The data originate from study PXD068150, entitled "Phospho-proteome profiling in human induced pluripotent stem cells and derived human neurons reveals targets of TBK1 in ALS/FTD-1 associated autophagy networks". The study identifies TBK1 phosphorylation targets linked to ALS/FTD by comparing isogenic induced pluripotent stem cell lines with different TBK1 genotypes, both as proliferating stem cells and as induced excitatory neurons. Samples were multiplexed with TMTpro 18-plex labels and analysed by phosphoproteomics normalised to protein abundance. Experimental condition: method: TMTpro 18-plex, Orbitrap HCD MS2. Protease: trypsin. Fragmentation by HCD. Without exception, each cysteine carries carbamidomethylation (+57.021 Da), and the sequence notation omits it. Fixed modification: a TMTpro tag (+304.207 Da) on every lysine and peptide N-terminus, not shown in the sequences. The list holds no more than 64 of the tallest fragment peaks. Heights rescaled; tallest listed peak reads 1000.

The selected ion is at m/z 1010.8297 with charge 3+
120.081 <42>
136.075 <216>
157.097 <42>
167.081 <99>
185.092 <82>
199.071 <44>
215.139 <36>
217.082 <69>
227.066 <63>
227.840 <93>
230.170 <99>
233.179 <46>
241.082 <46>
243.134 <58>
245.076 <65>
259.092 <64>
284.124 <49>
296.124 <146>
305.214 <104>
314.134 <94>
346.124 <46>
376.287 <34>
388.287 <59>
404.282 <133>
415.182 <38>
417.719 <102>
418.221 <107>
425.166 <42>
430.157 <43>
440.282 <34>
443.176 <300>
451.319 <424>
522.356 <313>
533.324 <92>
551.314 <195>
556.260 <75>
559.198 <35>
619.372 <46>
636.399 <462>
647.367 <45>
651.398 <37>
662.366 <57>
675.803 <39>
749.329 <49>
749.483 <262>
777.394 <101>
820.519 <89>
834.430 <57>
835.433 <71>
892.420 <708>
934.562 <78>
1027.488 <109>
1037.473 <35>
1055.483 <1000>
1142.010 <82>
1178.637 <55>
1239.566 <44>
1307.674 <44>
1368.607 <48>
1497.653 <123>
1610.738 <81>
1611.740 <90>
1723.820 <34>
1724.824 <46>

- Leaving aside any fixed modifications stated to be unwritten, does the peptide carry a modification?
  Modifications to report: none.

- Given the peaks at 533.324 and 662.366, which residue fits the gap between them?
  The spacing comes out at 129.042. That corresponds to glutamate (E), residue mass 129.043.

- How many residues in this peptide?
  Its length is 21 residues.

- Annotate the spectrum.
  451.32  y1
522.36  y2
636.40  y3
749.48  y4
820.52  y5
934.56  y6
1178.64  y8
1307.67  y9
404.28  b1
533.32  b2
662.37  b3
777.39  b4
892.42  b5
1055.48  b6
1239.57  b8
1368.61  b9
1497.65  b10
1610.74  b11
1723.82  b12
619.37  y3-NH3
1037.47  b6-H2O
376.29  a1
1027.49  a6
157.10  internal PS-CO
167.08  internal PS-H2O
185.09  internal PS
199.07  internal SE-H2O
215.14  internal EL-CO
217.08  internal SE
227.07  internal ED-H2O
241.08  internal EE-H2O
243.13  internal EL
245.08  internal ED
259.09  internal EE
296.12  internal PSE-H2O
314.13  internal PSE
346.12  internal SEE
430.16  internal DENA
443.18  internal PSEE
556.26  internal PSEEL
136.08  Y immonium
305.21  intact tag
1611.74  b11 isotope
1724.82  b12 isotope

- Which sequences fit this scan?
  #1 VEEDDYPSEELLEDENAINAK [fairly high]